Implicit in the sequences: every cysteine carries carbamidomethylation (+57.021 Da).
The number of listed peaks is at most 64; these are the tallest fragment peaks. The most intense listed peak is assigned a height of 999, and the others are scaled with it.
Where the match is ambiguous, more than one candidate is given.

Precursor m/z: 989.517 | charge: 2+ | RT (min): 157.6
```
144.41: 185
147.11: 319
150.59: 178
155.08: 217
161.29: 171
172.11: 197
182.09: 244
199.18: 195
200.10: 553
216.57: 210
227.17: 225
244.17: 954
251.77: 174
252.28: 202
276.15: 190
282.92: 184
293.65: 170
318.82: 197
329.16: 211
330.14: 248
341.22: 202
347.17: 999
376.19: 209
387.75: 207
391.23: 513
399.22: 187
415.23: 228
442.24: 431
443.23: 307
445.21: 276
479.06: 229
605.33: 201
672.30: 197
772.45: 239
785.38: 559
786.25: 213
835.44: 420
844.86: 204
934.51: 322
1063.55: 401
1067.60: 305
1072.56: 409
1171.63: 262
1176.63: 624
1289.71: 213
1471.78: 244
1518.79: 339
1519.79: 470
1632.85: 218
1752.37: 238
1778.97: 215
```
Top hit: QAFIDNILEVVMDVFPK
Posterior probability: 0.99
Molecular formula: C92H144N20O26S
Calculated monoisotopic mass: 1977.0281 Da
Share of listed intensity explained: 64%
Bond coverage: 12 of 16
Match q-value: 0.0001
From protein: All-trans-retinol 13,14-reductase (RETSAT, A0A671VYE8)
Species: Sparus aurata
Observed mass: 1977.019 Da
Residues the ladder does not order: Q1-A2, D5-N6, V11-M12, D13-V14
Labelled peaks: 147.11: y1 | 172.11: a2 | 182.09: b2-H2O | 199.18: IL-CO internal | 200.10: b2 | 227.17: IL internal | 244.17: y2 | 329.16: b3-H2O | 330.14: b3-NH3 | 341.22: NIL internal | 347.17: b3 | 376.19: FID internal | 391.23: y3 | 442.24: b4-H2O | 443.23: b4-NH3 | 445.21: VVMD internal | 605.33: y5 | 672.30: b6-NH3 | 785.38: b7-NH3 | 835.44: y7 | 934.51: y8 | 1063.55: y9 | 1176.63: y10 | 1289.71: y11 | 1518.79: y13 | 1519.79: y13 isotope

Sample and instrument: This one is from Sparus aurata. The sample: material: liver; trial: overcrowding; time: 54 days. The proteins underwent trypsin digestion. The measurements were made on Q Exactive.